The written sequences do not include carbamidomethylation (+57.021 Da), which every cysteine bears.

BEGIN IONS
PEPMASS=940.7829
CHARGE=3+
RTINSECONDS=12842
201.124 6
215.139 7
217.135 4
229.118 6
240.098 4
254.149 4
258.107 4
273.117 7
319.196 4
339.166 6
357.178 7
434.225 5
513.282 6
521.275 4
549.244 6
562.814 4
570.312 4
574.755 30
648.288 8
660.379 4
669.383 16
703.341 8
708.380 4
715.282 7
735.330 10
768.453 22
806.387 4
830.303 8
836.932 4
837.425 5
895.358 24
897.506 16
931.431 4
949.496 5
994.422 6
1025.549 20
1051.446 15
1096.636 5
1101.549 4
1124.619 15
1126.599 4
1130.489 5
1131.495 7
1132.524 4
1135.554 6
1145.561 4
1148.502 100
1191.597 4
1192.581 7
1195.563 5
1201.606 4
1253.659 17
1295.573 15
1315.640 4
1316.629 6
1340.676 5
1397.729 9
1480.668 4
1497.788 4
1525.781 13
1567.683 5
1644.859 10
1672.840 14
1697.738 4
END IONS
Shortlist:
1) LRNWVVEQVESGQFPGVCWDDTAK [almost certain, 99%]
Modified residues: only the fixed ones | Chemical formula: C125H186N34O39S | Calculated monoisotopic mass: 2819.3337 Da | Error: -2.4 ppm | Matched intensity: 79% | From protein: Interferon regulatory factor 9 (IRF9, Q00978) | Species: Homo sapiens | Measured neutral mass: 2819.327 Da | Residues the ladder does not order: L1-W4, T22-K24
Assignments:
* 201.124 = y2-NH3
* 229.118 = internal VE
* 240.098 = internal EQ-H2O
* 254.149 = internal PGV
* 258.107 = internal EQ
* 273.117 = internal SGQ
* 319.196 = y3
* 339.166 = internal VEQ-H2O
* 357.178 = internal VEQ
* 434.225 = y4
* 513.282 = b8^2+
* 549.244 = y5
* 562.814 = b9^2+
* 570.312 = b4
* 574.755 = y10^2+
* 648.288 = y11^2+
* 669.383 = b5
* 715.282 = internal PGVCWD
* 735.330 = y6
* 768.453 = b6
* 836.932 = b14^2+
* 895.358 = y7
* 897.506 = b7
* 994.422 = y8
* 1025.549 = b8
* 1051.446 = y9
* 1124.619 = b9
* 1130.489 = y10-H2O
* 1131.495 = y10-H2O M+1
* 1148.502 = y10
* 1253.659 = b10
* 1295.573 = y11
* 1340.676 = b11
* 1397.729 = b12
* 1480.668 = y13
* 1497.788 = a13
* 1525.781 = b13
* 1567.683 = y14
* 1672.840 = b14

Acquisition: Taxonomy: Homo sapiens. Recorded for this sample: material: high-grade serous ovarian tumour tissue; clinical group: high-grade serous ovarian cancer. Peptides were produced with trypsin as the protease. Which fragmentation method? HCD.